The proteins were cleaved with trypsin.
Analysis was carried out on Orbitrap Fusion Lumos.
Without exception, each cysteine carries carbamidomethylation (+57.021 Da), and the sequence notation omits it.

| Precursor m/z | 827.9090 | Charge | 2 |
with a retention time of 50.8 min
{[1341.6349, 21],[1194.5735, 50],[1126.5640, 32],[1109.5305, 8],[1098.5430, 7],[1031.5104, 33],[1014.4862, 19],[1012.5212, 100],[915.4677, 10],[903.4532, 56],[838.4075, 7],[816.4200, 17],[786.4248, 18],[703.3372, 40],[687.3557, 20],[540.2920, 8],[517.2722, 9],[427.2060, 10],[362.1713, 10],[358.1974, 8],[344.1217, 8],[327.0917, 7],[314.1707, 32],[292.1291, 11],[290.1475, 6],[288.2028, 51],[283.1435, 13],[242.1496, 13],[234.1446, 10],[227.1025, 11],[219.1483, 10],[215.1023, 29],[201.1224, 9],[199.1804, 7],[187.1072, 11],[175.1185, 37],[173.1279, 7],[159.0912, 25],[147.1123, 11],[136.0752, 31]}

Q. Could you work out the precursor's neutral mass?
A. It is 1653.803 Da, since (m/z − 1.00728) × 2 gives that value.

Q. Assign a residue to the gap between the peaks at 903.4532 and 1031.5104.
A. Taking the difference yields 128.0572, in agreement with glutamine (Q), residue mass 128.0586.

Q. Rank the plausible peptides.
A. IEAFYQSLGENDLR [near certain]

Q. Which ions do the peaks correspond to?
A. {"Imm-Y": 136.0752, "int(SL-CO)": 173.1279, "y1": 175.1185, "int(SL)": 201.1224, "y2": 288.2028, "int(YQ)": 292.1291, "b3": 314.1707, "y4": 517.2722, "y6": 703.3372, "y7": 816.4200, "y8": 903.4532, "y9-NH3": 1014.4862, "y9": 1031.5104, "y10": 1194.5735, "y11": 1341.6349}

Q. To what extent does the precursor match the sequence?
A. By calculation the m/z is 827.9072, which means an error of +2.2 ppm.